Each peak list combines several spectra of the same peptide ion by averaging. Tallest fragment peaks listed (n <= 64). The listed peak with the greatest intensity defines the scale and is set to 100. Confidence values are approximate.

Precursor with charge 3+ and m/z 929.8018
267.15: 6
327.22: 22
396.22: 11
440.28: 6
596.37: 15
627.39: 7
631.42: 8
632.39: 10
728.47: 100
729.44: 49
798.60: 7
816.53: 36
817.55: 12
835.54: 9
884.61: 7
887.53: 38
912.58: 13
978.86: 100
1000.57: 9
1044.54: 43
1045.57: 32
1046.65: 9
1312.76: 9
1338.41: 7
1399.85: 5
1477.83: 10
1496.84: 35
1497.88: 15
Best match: ISGSLSSLSPPHEPSPAVSAASPSPSAGGR (low)
Fragment matches: 327.22 b4-H2O | 440.28 b5-H2O | 631.42 y7 | 632.39 b7 | 728.47 y8 | 729.44 y8 M+1 | 798.60 y9-NH3 | 912.58 b10-NH3 | 978.86 y21++ | 1044.54 y12 | 1045.57 y12 M+1 | 1477.83 y17-H2O

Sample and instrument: The sample was obtained from Zea mays. Fragmented using HCD. Fragment m/z values are accurate only to about 0.5.